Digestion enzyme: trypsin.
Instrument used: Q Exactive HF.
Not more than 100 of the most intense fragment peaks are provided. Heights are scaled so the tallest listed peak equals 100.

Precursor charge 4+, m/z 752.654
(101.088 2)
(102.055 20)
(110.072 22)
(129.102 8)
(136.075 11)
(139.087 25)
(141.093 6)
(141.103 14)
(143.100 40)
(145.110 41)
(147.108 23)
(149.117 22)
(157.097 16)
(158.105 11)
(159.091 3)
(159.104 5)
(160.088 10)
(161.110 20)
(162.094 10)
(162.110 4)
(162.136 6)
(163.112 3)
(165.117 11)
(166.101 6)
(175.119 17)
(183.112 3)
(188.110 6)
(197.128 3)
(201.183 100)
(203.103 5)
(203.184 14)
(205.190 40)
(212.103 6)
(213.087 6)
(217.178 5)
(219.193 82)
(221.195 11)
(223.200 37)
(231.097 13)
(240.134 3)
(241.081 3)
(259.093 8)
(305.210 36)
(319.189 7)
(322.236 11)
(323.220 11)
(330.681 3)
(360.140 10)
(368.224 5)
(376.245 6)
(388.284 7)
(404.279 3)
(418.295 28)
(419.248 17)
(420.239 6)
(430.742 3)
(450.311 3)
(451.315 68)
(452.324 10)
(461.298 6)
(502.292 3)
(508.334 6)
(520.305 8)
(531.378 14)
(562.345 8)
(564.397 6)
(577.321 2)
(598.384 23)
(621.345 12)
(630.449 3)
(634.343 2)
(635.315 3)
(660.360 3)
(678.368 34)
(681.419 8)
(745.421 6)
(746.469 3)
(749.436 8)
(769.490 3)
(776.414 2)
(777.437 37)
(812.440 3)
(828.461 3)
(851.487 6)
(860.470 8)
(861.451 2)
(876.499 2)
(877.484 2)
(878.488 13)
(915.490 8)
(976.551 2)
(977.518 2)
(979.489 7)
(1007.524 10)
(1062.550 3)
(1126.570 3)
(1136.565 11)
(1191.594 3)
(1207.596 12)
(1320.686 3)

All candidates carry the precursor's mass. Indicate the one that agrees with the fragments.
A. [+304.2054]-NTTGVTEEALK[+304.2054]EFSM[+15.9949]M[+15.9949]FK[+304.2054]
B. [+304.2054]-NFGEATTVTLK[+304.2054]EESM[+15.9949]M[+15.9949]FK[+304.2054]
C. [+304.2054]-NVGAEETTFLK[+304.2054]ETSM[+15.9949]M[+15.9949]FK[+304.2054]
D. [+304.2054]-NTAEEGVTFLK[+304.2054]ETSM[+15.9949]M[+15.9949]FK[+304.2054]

The answer is [+304.2054]-NTTGVTEEALK[+304.2054]EFSM[+15.9949]M[+15.9949]FK[+304.2054], option A.

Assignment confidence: near certain, 99%
Assigned peaks: y1 at 451.315 | y2 at 598.384 | y3 at 745.421 | y5 at 979.489 | y6 at 1126.570 | b1 at 419.248 | b2 at 520.305 | b3 at 621.345 | b4 at 678.368 | b5 at 777.437 | b6 at 878.488 | b7 at 1007.524 | b8 at 1136.565 | b9 at 1207.596 | b10 at 1320.686 | y3-CH4SO at 681.419 | y5-CH4SO at 915.490 | y6-CH4SO at 1062.550 | y7-CH4SO at 1191.594 | b2-H2O at 502.292 | b4-H2O at 660.360 | b6-H2O at 860.470 | b6-NH3 at 861.451 | a5 at 749.436 | internal-TEE at 360.140 | internal-EALK[+304.2054] at 746.469 | E immonium at 102.055 | intact tag at 305.210